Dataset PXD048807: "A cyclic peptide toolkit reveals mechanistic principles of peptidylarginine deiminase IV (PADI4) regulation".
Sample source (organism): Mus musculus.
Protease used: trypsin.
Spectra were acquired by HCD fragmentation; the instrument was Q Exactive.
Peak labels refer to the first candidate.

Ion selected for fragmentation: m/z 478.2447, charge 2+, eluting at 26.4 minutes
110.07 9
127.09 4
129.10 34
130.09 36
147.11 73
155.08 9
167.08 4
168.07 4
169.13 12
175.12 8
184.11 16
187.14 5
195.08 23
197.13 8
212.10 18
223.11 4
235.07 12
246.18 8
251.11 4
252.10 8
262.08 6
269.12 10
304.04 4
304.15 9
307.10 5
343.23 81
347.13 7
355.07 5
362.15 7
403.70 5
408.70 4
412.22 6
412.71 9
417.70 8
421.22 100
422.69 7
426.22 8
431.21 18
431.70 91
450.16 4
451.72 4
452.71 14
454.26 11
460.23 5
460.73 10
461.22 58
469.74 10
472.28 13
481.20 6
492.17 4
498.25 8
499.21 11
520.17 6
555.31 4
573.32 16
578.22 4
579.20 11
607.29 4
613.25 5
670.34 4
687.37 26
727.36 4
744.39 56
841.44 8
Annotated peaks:
ion	m/z
y1	147.11
y2	246.18
y3	343.23
y4	472.28
y5	573.32
y6	687.37
y7	744.39
y8	841.44
y8²⁺	421.22
b2	212.10
b3	269.12
b6	613.25
y1-H2O	129.10
y1-NH3	130.09
y4-H2O	454.26
y5-H2O	555.31
y6-NH3	670.34
y7-NH3	727.36
y8-H2O²⁺	412.22
y8-NH3²⁺	412.71
b2-NH3	195.08
b3-H2O	251.11
b3-NH3	252.10
a2	184.11
int PG-CO	127.09
int PG	155.08
int PV-CO	169.13
int PV	197.13
int PGNTE	499.21
Ranking:
* NPGNTEPVK, 99%
PTMs: none | Elemental formula: C40H66N12O15 | Precursor mass error: -2.3 ppm | Explained intensity: 62% | Bond coverage: 8 of 8 | Species: Mus musculus | Measured neutral mass: 954.475 Da | Order taken from the database: none